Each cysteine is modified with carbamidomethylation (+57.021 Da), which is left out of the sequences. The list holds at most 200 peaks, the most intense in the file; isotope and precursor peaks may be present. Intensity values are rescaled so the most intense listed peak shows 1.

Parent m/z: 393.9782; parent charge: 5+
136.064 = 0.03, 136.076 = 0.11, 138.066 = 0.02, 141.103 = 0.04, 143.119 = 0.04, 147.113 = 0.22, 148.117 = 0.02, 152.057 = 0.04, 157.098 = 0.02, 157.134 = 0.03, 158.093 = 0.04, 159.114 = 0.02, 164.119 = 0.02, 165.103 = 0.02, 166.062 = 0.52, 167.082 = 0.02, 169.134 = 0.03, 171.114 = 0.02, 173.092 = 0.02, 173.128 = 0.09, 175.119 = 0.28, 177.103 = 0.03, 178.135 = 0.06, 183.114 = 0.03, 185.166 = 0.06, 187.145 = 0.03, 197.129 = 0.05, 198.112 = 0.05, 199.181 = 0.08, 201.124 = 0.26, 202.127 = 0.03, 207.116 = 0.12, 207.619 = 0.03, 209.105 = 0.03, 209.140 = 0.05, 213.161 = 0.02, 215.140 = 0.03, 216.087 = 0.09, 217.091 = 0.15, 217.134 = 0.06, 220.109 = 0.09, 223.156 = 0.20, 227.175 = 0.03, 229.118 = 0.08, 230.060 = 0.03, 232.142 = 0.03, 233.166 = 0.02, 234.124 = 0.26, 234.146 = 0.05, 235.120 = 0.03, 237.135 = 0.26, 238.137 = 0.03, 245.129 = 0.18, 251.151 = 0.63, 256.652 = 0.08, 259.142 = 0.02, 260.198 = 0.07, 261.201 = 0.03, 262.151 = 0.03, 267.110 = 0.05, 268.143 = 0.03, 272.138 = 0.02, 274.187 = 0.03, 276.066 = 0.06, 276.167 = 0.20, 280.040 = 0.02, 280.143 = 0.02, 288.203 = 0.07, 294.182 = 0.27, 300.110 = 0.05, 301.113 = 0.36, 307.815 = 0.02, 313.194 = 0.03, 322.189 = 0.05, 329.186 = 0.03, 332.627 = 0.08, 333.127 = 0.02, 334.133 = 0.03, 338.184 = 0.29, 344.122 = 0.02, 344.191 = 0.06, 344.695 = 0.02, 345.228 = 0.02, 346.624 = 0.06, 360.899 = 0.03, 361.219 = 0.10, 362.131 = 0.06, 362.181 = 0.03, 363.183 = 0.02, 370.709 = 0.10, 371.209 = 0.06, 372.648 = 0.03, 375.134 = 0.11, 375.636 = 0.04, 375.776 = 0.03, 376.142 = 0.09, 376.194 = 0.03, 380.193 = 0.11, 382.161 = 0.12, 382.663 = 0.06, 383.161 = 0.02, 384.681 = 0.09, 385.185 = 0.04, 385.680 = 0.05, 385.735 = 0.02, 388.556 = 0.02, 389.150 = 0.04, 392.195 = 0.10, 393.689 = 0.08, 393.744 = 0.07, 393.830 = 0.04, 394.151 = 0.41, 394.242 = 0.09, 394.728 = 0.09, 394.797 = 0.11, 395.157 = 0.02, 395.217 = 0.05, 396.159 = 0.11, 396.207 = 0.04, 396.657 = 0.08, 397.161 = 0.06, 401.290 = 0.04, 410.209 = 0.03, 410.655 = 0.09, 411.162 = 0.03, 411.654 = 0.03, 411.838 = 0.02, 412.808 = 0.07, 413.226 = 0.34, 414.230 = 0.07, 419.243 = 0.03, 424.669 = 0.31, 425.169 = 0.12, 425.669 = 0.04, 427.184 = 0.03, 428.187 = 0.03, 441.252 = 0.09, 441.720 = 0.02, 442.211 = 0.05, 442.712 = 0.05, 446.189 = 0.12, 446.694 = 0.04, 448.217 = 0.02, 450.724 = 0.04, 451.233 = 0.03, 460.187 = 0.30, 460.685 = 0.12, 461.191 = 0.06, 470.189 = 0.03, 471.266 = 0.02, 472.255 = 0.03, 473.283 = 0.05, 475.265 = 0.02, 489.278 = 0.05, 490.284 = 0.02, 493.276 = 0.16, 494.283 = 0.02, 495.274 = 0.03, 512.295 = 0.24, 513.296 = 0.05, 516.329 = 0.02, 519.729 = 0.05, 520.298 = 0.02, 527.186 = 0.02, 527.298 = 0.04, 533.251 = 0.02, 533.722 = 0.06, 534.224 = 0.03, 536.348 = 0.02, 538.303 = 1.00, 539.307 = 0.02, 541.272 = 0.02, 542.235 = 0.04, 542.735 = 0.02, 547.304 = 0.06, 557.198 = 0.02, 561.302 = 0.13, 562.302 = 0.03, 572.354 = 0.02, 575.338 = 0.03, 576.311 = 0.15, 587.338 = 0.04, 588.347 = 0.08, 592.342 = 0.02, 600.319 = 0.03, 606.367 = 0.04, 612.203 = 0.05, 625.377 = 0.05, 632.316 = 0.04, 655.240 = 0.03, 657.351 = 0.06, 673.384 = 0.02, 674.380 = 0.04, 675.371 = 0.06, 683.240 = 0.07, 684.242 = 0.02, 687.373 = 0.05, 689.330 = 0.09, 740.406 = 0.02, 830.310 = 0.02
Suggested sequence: VHCCPHGAFCDLVHTR - near certain
Formula: C82H124N28O23S3
Calculated monoisotopic mass: 1964.8556 Da
Mass error: -0.5 ppm
Intensity explained: 26%
Bond coverage: 12 of 15
Species: Homo sapiens
Measured neutral mass: 1964.855 Da
Ion assignments: 413.226 [y3], 424.669 [b7^2], 460.187 [b8^2], 338.184 [internal VHT], 175.119 [y1], 237.135 [b2], 512.295 [y4], 276.167 [y2], 425.169 [b7^2 iso1], 207.116 [y3^2], 460.685 [b8^2 iso1], 396.159 [b6^2], 370.709 [y6^2], 396.657 [b6^2 iso1], 256.652 [y4^2], 414.230 [y3 iso1], 397.161 [b6^2 iso2], 533.722 [b9^2], 371.209 [y6^2 iso1], 198.112 [y3-H2O^2], 513.296 [y4 iso1], 625.377 [y5], 395.217 [y3-H2O], 442.211 [y7-NH3^2], 209.140 [a2], 442.712 [y7-NH3^2 iso1], 425.669 [b7^2 iso2], 389.150 [internal CDL], 450.724 [y7^2], 158.093 [y1-NH3], 534.224 [b9^2 iso1], 313.194 [y5^2], 238.137 [b2 iso1], 495.274 [y4-NH3], 207.619 [y3^2 iso1], 740.406 [y6], 494.283 [y4-H2O], 557.198 [b4], 259.142 [y2-NH3], 441.720 [y7-H2O^2]

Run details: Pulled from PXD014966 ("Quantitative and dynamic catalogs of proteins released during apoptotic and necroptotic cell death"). Material from Homo sapiens was analysed. The proteins underwent trypsin digestion. For these spectra the fragmentation method was HCD.